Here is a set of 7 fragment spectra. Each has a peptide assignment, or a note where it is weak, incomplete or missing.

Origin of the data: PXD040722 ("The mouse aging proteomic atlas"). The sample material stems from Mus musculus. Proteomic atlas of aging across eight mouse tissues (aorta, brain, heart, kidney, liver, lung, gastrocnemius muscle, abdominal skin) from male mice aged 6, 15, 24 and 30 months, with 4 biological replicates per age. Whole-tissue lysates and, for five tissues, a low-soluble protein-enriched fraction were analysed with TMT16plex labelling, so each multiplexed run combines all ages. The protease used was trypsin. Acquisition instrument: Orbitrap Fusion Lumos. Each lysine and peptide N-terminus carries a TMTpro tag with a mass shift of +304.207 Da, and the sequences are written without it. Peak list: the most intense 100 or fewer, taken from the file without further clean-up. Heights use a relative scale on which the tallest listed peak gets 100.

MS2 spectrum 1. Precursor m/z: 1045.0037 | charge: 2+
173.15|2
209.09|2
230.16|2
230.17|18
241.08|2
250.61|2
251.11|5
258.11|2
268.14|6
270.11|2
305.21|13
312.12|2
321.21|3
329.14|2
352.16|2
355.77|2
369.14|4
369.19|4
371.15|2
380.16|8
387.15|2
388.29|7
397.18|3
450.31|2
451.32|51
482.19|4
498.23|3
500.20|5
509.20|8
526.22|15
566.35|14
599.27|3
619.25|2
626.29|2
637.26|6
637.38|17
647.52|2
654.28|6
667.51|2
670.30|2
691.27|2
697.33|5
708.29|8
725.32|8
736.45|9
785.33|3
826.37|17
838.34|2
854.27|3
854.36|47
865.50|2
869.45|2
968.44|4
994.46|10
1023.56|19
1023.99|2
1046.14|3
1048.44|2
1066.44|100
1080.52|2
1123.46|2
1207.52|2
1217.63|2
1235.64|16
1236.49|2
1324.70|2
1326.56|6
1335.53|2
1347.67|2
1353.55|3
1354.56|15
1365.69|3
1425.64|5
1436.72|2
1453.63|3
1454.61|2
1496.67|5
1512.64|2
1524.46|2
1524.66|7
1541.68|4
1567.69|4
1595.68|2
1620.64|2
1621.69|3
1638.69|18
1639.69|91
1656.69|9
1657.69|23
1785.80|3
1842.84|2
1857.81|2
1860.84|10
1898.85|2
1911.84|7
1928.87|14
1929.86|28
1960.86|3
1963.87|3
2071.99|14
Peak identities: no assignments
Best hit: no peptide assigned

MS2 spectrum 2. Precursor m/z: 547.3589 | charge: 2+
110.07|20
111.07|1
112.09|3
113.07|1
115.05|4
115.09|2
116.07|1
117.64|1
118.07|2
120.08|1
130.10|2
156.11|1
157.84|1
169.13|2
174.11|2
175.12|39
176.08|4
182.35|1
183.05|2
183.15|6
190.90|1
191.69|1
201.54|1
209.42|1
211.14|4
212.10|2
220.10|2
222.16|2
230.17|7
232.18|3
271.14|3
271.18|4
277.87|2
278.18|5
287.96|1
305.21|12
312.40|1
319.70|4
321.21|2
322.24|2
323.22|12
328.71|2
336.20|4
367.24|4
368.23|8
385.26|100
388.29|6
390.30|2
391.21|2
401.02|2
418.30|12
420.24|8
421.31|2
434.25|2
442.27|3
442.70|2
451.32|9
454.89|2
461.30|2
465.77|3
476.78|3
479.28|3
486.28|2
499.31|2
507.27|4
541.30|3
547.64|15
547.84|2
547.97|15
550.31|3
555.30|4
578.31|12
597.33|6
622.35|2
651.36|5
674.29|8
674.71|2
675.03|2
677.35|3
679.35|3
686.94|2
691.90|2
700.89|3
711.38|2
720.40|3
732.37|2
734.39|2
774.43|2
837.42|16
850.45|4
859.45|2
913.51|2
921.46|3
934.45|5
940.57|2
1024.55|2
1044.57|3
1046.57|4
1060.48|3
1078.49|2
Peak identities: no assignments
Best hit: unidentified

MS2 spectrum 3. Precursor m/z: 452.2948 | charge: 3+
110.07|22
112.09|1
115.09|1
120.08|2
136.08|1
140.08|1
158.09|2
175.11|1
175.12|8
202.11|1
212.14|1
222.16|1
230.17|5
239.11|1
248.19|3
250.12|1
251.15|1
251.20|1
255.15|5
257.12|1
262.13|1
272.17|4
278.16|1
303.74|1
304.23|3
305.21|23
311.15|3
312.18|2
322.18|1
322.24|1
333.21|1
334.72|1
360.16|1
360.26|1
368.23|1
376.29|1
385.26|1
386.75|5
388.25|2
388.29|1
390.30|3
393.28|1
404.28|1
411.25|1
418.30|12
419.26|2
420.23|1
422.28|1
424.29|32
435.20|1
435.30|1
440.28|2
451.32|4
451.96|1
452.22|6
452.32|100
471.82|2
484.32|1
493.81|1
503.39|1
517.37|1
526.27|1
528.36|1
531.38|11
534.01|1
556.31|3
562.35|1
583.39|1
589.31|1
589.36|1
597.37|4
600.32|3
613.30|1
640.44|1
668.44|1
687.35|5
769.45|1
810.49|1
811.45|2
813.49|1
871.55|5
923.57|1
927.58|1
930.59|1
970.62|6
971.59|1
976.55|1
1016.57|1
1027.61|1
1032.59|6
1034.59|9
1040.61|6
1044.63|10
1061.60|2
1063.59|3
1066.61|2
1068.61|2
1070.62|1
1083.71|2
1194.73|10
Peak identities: no assignments
Best hit: not identified

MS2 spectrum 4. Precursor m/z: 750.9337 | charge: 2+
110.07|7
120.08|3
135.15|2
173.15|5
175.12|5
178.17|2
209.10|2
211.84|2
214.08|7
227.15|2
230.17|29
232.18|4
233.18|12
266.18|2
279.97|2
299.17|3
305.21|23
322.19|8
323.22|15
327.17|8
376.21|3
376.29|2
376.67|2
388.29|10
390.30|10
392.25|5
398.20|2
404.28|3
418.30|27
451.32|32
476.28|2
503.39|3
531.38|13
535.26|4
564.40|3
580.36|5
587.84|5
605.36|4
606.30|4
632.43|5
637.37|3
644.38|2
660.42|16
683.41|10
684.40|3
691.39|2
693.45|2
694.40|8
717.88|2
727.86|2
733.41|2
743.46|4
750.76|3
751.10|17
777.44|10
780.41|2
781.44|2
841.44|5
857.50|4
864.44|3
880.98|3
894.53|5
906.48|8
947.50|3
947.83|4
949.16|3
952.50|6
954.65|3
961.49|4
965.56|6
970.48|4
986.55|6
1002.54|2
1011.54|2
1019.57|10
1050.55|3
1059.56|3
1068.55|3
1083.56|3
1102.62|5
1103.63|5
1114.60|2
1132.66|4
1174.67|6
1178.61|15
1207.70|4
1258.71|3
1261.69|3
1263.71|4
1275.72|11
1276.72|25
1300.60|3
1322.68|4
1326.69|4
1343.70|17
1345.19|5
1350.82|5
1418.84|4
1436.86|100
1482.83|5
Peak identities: 451.32 y1, 580.36 y2, 694.40 y3, 841.44 y4, 970.48 y5, 1083.56 y6, 418.30 b1, 531.38 b2, 660.42 b3, 1050.55 b6, 777.44 y4-64, 906.48 y5-64, 1019.57 y6-64, 743.46 b4-64, 857.50 b5-64, 986.55 b6-64, 390.30 a1, 503.39 a2, 632.43 a3, 305.21 cleaved tag, 135.15 reporter ion
Best hit: LLEM[+15.9949]NEK (confidence 90%)

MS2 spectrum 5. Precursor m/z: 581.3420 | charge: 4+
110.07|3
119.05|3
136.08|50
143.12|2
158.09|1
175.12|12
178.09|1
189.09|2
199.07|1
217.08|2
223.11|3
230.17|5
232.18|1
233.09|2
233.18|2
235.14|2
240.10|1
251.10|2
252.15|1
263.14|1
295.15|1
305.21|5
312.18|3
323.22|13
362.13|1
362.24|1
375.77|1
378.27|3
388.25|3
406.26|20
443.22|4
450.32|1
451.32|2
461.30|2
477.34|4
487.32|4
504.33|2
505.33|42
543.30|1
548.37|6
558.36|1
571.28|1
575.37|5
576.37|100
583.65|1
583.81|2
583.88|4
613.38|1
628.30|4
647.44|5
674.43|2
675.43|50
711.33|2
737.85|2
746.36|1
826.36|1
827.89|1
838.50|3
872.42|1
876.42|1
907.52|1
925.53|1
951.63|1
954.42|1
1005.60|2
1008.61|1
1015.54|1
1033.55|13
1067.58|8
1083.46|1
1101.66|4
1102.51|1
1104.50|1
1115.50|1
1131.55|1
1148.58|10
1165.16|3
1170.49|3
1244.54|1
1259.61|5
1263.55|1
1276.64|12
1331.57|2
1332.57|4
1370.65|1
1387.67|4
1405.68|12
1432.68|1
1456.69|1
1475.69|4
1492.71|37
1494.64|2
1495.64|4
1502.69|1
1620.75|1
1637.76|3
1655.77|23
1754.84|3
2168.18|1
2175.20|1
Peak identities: no assignments
Best hit: no confident match

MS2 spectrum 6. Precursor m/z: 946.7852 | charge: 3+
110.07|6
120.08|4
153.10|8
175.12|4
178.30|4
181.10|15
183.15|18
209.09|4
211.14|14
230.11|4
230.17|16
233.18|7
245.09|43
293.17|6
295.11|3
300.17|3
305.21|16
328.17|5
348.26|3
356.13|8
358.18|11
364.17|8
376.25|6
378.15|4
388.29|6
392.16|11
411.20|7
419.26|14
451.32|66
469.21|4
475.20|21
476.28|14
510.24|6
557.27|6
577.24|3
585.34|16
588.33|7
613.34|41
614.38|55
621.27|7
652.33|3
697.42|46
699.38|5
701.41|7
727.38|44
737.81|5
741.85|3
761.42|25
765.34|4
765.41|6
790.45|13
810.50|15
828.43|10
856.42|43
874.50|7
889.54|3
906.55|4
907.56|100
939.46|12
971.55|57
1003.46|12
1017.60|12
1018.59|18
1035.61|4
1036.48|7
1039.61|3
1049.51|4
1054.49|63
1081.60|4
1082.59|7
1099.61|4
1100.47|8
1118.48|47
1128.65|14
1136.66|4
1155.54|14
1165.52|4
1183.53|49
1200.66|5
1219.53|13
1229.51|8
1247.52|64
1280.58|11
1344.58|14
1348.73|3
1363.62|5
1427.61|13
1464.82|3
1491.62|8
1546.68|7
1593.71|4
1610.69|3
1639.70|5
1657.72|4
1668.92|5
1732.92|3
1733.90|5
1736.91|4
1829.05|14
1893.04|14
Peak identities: no assignments
Best hit: no reliable match

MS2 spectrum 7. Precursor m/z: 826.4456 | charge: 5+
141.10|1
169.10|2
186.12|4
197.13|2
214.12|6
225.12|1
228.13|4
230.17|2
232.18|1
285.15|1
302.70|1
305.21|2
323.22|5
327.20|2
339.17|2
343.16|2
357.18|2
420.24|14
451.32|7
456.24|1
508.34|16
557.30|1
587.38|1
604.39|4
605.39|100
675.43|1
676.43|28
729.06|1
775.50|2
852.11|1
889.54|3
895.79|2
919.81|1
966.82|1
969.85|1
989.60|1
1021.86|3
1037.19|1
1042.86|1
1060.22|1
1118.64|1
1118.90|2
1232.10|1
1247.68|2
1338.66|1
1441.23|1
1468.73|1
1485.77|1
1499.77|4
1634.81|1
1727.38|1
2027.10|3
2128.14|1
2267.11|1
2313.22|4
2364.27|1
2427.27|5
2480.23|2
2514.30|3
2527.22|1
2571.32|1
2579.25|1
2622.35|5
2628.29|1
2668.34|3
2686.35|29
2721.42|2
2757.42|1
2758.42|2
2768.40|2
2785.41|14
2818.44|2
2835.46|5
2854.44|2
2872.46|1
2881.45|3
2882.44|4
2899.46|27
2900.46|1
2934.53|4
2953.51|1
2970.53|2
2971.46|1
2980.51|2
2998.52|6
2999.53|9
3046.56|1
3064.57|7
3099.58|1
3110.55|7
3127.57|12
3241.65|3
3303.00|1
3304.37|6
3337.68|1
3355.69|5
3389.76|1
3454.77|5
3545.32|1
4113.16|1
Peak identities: no assignments
Best hit: unknown